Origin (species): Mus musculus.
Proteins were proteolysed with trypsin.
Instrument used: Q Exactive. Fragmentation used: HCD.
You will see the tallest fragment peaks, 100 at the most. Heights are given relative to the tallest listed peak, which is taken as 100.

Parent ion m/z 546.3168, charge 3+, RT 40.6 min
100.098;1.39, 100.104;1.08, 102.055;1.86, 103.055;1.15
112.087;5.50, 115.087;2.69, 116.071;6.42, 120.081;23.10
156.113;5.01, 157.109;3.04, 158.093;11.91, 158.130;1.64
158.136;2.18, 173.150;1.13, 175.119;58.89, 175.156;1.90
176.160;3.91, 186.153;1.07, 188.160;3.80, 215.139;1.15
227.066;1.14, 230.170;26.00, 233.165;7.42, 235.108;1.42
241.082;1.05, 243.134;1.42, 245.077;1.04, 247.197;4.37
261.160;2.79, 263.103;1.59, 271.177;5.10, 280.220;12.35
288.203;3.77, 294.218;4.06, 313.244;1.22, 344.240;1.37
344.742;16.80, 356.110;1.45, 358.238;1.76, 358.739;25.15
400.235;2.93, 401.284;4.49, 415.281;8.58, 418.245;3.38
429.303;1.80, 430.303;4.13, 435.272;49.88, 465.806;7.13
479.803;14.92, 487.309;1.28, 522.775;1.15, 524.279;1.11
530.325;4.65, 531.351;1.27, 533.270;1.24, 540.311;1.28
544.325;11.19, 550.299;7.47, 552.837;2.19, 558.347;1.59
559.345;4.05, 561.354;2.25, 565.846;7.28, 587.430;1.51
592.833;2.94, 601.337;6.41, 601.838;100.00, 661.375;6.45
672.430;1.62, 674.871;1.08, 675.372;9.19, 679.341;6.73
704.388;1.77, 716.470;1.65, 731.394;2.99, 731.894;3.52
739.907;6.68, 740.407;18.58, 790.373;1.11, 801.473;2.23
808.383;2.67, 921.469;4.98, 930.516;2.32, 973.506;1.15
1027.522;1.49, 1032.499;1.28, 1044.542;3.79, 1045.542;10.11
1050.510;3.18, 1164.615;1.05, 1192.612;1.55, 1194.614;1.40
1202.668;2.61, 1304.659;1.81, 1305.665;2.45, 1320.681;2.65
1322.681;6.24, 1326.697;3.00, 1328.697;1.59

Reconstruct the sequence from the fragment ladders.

The neutral mass is 1635.929 Da for the 3+ precursor at m/z 546.3168.

y ladder (C-terminus first), start = water + proton (19.018):
y1 175.119: +156.101 = R
y2 288.203: +113.084 = L/I
y3 435.272: +147.069 = F
y4 550.299: +115.027 = D
y5 679.341: +129.042 = E
y6 808.383: +129.042 = E
y7 921.469: +113.086 = L/I
y8 1050.510: +129.041 = E
Gap from the last y ion to MH+: 586.43 = K(+229.16) with the terminal +229.16

b ladder, read from the N-terminal end, beginning with a proton (1.007):
b1 587.430: +586.423 = K(+229.16) with the terminal +229.16
b2 716.470: +129.040 = E
b ion 1202.668: +486.198 = a stretch that the mass alone does not identify
From the last b ion to the whole peptide (MH+, less water): 416.26 = a stretch that the mass alone does not identify

Spectrum assigned to (+229.16)-K(+229.16)ELEEDFIR (calc. 1635.924 Da). Telling L from I takes more than these masses.

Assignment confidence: 99%
Peak assignments: 175.119 = y1; 288.203 = y2; 435.272 = y3; 550.299 = y4; 679.341 = y5; 808.383 = y6; 921.469 = y7; 1050.510 = y8; 587.430 = b1; 294.218 = b1^2; 716.470 = b2; 358.739 = b2^2; 415.281 = b3^2; 479.803 = b4^2; 544.325 = b5^2; 1202.668 = b6; 601.838 = b6^2; 675.372 = b7^2; 157.109 = y1-H2O; 158.093 = y1-NH3; 271.177 = y2-NH3; 418.245 = y3-NH3; 533.270 = y4-NH3; 790.373 = y6-H2O; 1032.499 = y8-H2O; 592.833 = b6-H2O^2; 540.311 = prec-H2O^3; 215.139 = EL-CO internal; 227.066 = ED-H2O internal; 233.165 = FI-CO internal; 235.108 = DF-CO internal; 243.134 = EL internal; 245.077 = ED internal; 261.160 = FI internal; 263.103 = DF internal; 102.055 = immonium E; 112.087 = immonium R-NH3; 120.081 = immonium F; 230.170 = tag ion